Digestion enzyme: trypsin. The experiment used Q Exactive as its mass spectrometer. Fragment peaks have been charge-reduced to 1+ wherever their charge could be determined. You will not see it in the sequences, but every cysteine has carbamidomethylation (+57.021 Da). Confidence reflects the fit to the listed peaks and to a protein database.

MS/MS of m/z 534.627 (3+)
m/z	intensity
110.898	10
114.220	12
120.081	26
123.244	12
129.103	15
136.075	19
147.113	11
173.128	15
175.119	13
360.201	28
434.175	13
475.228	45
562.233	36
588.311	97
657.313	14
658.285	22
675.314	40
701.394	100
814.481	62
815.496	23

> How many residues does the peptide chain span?
Its length is 14 residues.

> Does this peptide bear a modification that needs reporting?
Yes, the peptide is modified: oxidation on M1.

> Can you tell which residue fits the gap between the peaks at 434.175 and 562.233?
The gap equals 128.058 and corresponds to glutamine (Q), which has a residue mass of 128.059.

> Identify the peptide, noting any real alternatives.
M[Oxidation]TNAQIILLIDNAR (0.99)

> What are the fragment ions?
175.119 y1 +R, 360.201 y3 +NA, 475.228 y4 +D, 588.311 y5 +I, 701.394 y6 +L, 814.481 y7 +L, 434.175 b4, 562.233 b5 +Q, 675.314 b6 +I, 657.313 b6-H2O, 658.285 b6-NH3

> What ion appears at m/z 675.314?
Assignment for m/z 675.314: b6, i.e. the first 6 residues (MTNAQI), charge 1+.

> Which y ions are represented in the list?
y1, y3, y4, y5, y6 and y7.